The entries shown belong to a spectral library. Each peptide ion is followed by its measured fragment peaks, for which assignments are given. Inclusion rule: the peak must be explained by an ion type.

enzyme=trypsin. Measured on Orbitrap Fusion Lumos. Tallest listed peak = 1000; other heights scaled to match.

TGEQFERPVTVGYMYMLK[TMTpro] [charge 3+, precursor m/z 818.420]
136.075/422 imm. Y
221.092/43 internal GY
258.109/31 internal EQ
267.116/215 internal YM-CO
288.117/66 b3
295.110/107 internal YM
305.214/70 whole tag
352.133/57 internal GYM
416.178/64 b4
451.320/1000 y1
454.273/26 internal RPVT
522.757/41 b9(2+)
564.283/64 b10-H2O(2+)
564.404/907 y2
564.775/60 b10-NH3(2+)
573.282/81 b10(2+)
613.811/38 b11-H2O(2+)
642.323/81 b12-H2O(2+)
651.328/261 b12(2+)
695.444/495 y3
723.857/27 b13-H2O(2+)
732.856/42 b13(2+)
733.359/48 b13(2+) 13C
848.388/133 b7
858.508/344 y4
989.547/70 y5
1016.519/60 a9
1044.507/94 b9
1127.544/39 b10-H2O
1145.558/85 b10
1152.605/29 y6
1209.623/40 y7
1216.637/68 a11
1244.633/57 b11
1301.647/289 b12
1436.711/107 a13
1464.707/131 b13
1465.708/148 b13 13C
1567.761/98 a14
1595.743/85 b14
1596.748/111 b14 13C
Certainty: 99%

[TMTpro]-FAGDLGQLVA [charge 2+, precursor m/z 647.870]
185.164/37 internal LV-CO
186.087/64 internal GQ
189.123/33 y2
213.159/28 internal LV
244.092/16 internal AGD
299.171/35 internal LGQ
424.287/12 a1
452.282/103 b1
523.319/82 b2
580.340/57 b3
695.367/1000 b4
780.456/17 a5
808.451/211 b5
865.472/234 b6
965.536/74 a7
993.530/353 b7
1106.614/26 b8
Certainty: 99%

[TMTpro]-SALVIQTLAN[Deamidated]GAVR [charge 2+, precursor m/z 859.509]
175.118/70 y1
257.160/26 y2-NH3
274.187/12 y2
305.213/29 whole tag
364.251/14 a1
385.218/18 y4-NH3
392.245/104 b1
402.244/1000 y4
435.287/33 a2
445.270/13 b2-H2O
463.282/111 b2
500.243/30 y5-NH3
517.271/183 y5
548.371/30 a3
571.281/16 y6-NH3
576.366/229 b3
588.308/43 y6
647.439/22 a4
675.435/279 b4
701.392/24 y7
788.517/167 b5
802.438/51 y8
850.501/56 precursor-H2O(2+)
912.480/11 y9-H2O
913.471/17 y9-NH3
916.575/69 b6
930.494/76 y9
999.615/24 b7-H2O
1017.622/54 b7
1043.580/107 y10
1112.702/20 b8-H2O
1130.701/28 b8
1142.648/74 y11
1201.752/39 b9
1255.733/65 y12
1316.771/105 b10
1326.767/60 y13
Certainty: 99%

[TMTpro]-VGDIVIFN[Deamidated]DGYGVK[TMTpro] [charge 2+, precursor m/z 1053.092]
305.214/241 whole tag
376.287/156 a1
385.207/71 internal GDIV
404.282/421 b1
451.320/773 y1
461.304/102 b2
550.387/137 y2
576.331/1000 b3
607.409/412 y3
689.414/563 b4
760.485/161 a5
770.471/127 y4
788.482/847 b5
827.493/613 y5
901.566/504 b6
942.520/348 y6
1044.085/102 precursor-H2O(2+)
1048.637/120 b7
1057.547/287 y7
1163.662/245 b8
1204.617/314 y8
1278.691/306 b9
1317.696/296 y9
1335.713/98 b10
1416.770/104 y10
1498.767/72 b11
1529.844/127 y11
1555.791/97 b12
1654.868/104 b13
1701.886/142 y13
Certainty: 99%